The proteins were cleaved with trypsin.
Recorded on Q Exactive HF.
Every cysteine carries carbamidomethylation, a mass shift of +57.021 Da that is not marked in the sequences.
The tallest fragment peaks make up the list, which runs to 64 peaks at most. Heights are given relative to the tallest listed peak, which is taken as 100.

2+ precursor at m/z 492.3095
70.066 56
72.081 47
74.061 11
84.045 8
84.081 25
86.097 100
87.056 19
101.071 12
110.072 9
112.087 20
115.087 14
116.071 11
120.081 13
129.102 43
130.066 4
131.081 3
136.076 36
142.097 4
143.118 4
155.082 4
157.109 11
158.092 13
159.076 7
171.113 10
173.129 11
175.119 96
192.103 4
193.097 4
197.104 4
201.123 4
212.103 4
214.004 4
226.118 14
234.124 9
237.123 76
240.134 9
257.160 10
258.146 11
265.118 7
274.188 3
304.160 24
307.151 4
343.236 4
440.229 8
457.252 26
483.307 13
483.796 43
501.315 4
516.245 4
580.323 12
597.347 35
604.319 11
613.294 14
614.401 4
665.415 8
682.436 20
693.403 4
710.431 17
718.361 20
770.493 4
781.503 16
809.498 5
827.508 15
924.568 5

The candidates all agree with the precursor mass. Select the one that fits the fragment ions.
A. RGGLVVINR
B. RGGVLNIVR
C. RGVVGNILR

Chosen: B (RGGVLNIVR).

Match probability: 0.99
Peak annotations: 175.119 -> y1; 274.188 -> y2; 501.315 -> y4; 614.401 -> y5; 770.493 -> y7; 827.508 -> y8; 483.307 -> b5; 597.347 -> b6; 710.431 -> b7; 809.498 -> b8; 157.109 -> y1-H2O; 158.092 -> y1-NH3; 257.160 -> y2-NH3; 197.104 -> b2-NH3; 580.323 -> b6-NH3; 693.403 -> b7-NH3; 682.436 -> a7; 781.503 -> a8; 483.796 -> precursor-NH3++; 72.081 -> Imm-V; 86.097 -> Imm-L/I; 87.056 -> Imm-N; 112.087 -> Imm-R-NH3